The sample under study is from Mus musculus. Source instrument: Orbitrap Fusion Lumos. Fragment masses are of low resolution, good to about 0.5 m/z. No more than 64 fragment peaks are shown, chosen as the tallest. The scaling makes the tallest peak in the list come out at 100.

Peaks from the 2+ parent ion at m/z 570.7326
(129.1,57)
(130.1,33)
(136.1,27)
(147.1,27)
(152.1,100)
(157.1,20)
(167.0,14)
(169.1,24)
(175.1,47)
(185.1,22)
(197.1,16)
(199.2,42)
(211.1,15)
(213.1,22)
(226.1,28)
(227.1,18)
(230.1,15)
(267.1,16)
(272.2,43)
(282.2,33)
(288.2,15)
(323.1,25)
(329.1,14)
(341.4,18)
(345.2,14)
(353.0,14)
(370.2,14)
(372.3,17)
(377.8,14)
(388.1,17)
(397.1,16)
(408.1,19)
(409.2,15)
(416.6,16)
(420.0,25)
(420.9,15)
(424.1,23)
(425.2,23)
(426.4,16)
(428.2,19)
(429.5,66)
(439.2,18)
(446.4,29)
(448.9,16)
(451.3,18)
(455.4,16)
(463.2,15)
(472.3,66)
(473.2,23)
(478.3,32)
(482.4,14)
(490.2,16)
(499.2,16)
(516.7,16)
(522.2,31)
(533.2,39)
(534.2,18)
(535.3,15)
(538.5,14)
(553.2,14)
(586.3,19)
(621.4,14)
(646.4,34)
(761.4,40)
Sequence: S[+79.9663]DPDLSSSPR
Estimated probability: 0.99
Elemental formula: C42H70N13O22P
Precursor error: +0.9 ppm
Matched intensity: 25%
Bond coverage: 6 of 9
Source protein: Serine/threonine-protein kinase BRSK1 (Brsk1, Q5RJI5)
Precursor neutral mass: 1139.451 Da
Stretches of unproven order: S1-P3
Labelled peaks: 157.1 = y1-H2O | 175.1 = y1 | 185.1 = b2-H3PO4 | 272.2 = y2 | 282.2 = b3-H3PO4 | 397.1 = b4-H3PO4 | 428.2 = y4-H2O | 446.4 = y4 | 522.2 = p-H3PO4++ | 533.2 = y5 | 534.2 = y5 isotope | 646.4 = y6 | 761.4 = y7